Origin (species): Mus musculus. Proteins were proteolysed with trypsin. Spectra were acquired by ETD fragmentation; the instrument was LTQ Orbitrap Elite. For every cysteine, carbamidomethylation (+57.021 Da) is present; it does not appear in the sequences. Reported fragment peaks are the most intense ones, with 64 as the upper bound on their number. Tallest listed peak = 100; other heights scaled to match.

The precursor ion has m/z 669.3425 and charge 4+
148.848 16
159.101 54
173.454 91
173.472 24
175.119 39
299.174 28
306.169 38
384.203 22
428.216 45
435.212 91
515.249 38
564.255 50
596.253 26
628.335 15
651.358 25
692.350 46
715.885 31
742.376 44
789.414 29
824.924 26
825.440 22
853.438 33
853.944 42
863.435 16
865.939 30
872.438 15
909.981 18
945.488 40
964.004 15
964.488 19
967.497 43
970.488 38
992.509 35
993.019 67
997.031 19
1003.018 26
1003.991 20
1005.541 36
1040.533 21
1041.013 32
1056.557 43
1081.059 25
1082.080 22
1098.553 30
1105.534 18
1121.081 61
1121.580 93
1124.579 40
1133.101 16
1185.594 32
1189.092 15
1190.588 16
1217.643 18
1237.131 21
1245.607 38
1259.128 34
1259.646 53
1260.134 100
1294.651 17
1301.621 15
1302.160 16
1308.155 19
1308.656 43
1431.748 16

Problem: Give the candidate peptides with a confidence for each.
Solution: SPPESLNDLGAFESLRVPGKEEFR
Probability correct: 99%

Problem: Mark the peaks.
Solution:
159.101  z_1
175.119  y_1
299.174  c_3
306.169  z_2
428.216  c_4
435.212  z_3
515.249  c_5
564.255  z_4
628.335  c_6
651.358  z_11^2
692.350  z_5
715.885  z_12^2
742.376  c_7
789.414  z_13^2
824.924  z_14^2
853.438  z_15^2
853.944  z_15^2+i
865.939  c_16^2
909.981  z_16^2
945.488  z_8
964.004  c_18^2
967.497  z_17^2
970.488  c_9
992.509  c_19^2
993.019  c_19^2+i
1056.557  c_20^2
1081.059  z_19^2
1098.553  c_11
1121.081  c_21^2
1121.580  c_21^2+i
1124.579  z_20^2
1185.594  c_22^2
1189.092  z_21^2
1245.607  c_12
1259.128  c_23^2

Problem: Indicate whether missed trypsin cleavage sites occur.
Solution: Cleavage did not occur after R16 and K20; the total is 2.

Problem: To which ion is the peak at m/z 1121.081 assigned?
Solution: At m/z 1121.081: c_21^2, corresponding to the first 21 residues (SPPESLNDLGAFESLRVPGKE), charge 2+.

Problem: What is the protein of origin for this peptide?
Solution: Syndetin (Vps50, Q8CI71), residues 15 to 38.

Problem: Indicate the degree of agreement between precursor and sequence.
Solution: From the calculated m/z, 669.3422, an error of +0.4 ppm follows.